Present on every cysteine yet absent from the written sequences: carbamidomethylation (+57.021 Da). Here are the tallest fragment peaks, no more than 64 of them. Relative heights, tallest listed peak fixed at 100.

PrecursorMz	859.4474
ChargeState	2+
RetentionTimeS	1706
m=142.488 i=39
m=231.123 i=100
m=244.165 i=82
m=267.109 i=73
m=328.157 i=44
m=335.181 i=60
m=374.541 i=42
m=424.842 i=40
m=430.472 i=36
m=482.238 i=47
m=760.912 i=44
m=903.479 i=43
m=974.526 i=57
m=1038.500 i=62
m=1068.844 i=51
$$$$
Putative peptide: SKHEVVAQTVTFM(ox)PK
Conf.: tentative, 60%
Close rivals: none
Neutral mass: 1716.880 Da
Peaks accounted for: [(244.165, "y_2"), (482.238, "b_4"), (974.526, "y_9-CH4SO"), (335.181, "b_3-H2O")]

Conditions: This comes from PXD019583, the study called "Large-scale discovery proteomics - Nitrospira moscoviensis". This one is from Nitrospira moscoviensis. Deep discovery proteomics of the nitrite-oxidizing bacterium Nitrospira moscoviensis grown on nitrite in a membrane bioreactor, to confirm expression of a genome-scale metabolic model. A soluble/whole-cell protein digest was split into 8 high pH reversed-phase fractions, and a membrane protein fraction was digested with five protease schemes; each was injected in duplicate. Recorded for this sample: run type: fraction series; strain: M-1; genome: NZ_CP011801.1; material: cells; medium: NOB mineral salts medium with nitrite; setting: membrane bioreactor, steady state; extract: soluble protein fraction, high pH reversed-phase fractionated; fraction: high pH fraction 6. Digestion was done with trypsin. The instrument used was Q Exactive.